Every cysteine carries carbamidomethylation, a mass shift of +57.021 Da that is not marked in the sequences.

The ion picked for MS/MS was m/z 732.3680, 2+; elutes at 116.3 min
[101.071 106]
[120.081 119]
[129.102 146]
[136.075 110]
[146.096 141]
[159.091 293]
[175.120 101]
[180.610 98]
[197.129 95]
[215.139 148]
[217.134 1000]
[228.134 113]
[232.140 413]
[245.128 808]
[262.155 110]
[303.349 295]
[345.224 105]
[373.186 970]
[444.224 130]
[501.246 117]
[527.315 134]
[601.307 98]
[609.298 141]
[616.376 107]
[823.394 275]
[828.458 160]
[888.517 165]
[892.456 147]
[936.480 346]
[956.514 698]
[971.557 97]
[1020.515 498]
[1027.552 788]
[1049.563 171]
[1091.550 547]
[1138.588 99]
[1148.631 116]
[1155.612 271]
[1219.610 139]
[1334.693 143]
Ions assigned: 175.120 -> y1 | 232.140 -> y2 | 345.224 -> y3 | 616.376 -> y6 | 892.456 -> y8 | 1020.515 -> y10 | 1091.550 -> y11 | 1219.610 -> y12 | 245.128 -> b2 | 373.186 -> b3 | 444.224 -> b4 | 501.246 -> b5 | 828.458 -> y8-CH4SO | 956.514 -> y10-CH4SO | 1027.552 -> y11-CH4SO | 1155.612 -> y12-CH4SO | 601.307 -> y12-H2O 2+ | 146.096 -> a1 | 217.134 -> a2 | 101.071 -> Q immonium | 120.081 -> F immonium
Likeliest peptide: (+26.02)-FAQAGAEM(+15.99)SALLGR
Probability: 0.90
Close rivals: nothing close
Monoisotopic mass: 1462.7238 Da
Precursor mass error: -1.6 ppm
Matched intensity: 71%
Protein: ATP synthase subunit beta (atpD, B9L7Y7)
Position in protein: 252-265
Precursor neutral mass: 1462.721 Da
Residues whose order the peaks leave open: F1-A2, E7-M8, S9-L11

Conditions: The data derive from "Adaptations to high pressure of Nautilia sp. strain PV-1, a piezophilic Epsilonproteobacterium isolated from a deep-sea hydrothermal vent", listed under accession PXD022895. The material is from Nautilia sp. PV-1. The study examines how hydrostatic pressure affects protein expression in a piezophilic, thermophilic, chemolithoautotrophic deep-sea vent bacterium. Cells were grown in a high-pressure continuous culture at high pressure (20 MPa) and low pressure, and in low-pressure batch culture, and compared by label-free spectral-counting proteomics with two biological and two technical replicates. Sample conditions: strain: PV-1; material: cells; genome: NZ_CP026530. Protease used: trypsin. Acquisition was done on Q Exactive HF.